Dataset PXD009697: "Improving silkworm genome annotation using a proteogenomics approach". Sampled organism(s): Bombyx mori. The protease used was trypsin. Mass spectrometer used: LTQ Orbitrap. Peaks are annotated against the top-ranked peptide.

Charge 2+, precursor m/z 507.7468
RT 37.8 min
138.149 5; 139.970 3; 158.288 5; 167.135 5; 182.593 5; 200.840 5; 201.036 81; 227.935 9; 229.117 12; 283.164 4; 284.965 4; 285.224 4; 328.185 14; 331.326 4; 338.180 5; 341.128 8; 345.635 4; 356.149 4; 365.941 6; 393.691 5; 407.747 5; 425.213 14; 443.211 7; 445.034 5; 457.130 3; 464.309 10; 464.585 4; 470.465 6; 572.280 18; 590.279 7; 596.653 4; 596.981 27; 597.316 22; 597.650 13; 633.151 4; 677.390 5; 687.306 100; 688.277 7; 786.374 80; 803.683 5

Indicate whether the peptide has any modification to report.
The answer is yes: deamidation on N1.

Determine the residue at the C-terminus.
Arginine (R)

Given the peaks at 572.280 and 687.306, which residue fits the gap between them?
The two peaks differ by 115.026; this matches aspartate (D), residue mass 115.027.

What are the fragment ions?
338.18 (y2+), 425.21 (y3+), 572.28 (y4+), 687.31 (y5+), 786.37 (y6+), 393.69 (y6++), 229.12 (b2+), 328.19 (b3+), 443.21 (b4+), 590.28 (b5+)

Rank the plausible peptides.
N(deam)LVDFSYR, very strong

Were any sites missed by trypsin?
Missed cleavages: none.

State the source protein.
30K protein 24 (101735775, H9B457), residues 65 to 72.

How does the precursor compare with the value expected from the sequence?
By calculation the m/z is 507.7482, which means an error of -2.7 ppm.

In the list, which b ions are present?
b2, b3, b4 and b5.